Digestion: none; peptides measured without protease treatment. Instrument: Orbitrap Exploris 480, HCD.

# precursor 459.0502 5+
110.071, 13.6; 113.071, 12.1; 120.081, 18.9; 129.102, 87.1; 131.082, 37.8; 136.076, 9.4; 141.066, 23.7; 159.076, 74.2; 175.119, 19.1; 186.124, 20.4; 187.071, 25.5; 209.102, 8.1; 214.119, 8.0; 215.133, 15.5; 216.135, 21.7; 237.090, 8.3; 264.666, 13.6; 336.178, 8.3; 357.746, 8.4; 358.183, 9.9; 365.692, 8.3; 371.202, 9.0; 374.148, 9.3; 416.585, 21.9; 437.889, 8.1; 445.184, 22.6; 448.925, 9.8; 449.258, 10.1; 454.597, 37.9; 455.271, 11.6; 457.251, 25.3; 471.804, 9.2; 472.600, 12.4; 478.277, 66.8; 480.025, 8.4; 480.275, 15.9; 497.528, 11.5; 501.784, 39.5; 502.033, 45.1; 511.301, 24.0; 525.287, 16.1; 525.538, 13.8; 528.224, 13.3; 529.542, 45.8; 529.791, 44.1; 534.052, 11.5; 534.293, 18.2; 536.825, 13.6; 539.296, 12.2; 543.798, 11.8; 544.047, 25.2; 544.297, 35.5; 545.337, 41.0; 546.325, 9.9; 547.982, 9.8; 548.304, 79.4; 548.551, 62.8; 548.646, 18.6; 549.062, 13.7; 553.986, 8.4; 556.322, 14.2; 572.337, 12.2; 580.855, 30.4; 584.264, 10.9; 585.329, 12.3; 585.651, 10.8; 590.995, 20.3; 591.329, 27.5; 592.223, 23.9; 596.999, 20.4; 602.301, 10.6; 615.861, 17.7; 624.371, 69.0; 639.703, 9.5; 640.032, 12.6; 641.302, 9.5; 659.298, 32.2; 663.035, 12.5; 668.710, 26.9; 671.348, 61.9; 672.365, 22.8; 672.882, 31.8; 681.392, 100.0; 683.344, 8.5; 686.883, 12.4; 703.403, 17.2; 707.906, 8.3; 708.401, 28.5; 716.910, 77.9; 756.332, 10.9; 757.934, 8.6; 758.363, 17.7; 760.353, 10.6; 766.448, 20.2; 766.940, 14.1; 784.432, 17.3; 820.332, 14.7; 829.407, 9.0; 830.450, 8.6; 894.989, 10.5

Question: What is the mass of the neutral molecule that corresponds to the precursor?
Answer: Result 2290.215 Da; calc: (m/z − 1.00728) × 5.

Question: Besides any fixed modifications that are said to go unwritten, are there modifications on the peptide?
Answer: None.

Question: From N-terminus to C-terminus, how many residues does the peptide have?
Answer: Its length is 20 residues.

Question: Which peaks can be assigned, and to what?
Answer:
* 175.119 = y1
* 357.746 = y5^2+
* 471.804 = y7^2+
* 545.337 = y8^2+
* 580.855 = y9^2+
* 624.371 = y10^2+
* 416.585 = y10^3+
* 681.392 = y11^2+
* 454.597 = y11^3+
* 716.910 = y12^2+
* 478.277 = y12^3+
* 766.448 = y13^2+
* 511.301 = y13^3+
* 553.986 = y14^3+
* 894.989 = y15^2+
* 596.999 = y15^3+
* 639.703 = y16^3+
* 668.710 = y17^3+
* 159.076 = b2
* 760.353 = b7
* 536.825 = y8-17^2+
* 572.337 = y9-17^2+
* 615.861 = y10-17^2+
* 672.882 = y11-17^2+
* 707.906 = y12-18^2+
* 708.401 = y12-17^2+
* 757.934 = y13-17^2+
* 141.066 = b2-18
* 131.082 = a2
* 120.081 = immonium F
* 640.032 = y16^3+ isotope

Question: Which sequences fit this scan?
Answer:
* TGESKEQVANSAFVERVRKR: 99%

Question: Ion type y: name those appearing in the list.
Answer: y1, y5, y7, y8, y9, y10, y11, y12, y13, y14, y15, y16 and y17.

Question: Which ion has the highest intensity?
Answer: The ion y11^2+ accounts for m/z 681.392: the last 11 residues (NSAFVERVRKR), charge 2+.

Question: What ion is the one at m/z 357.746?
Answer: What appears at m/z 357.746 is y5^2+, namely the last 5 residues (RVRKR), charge 2+.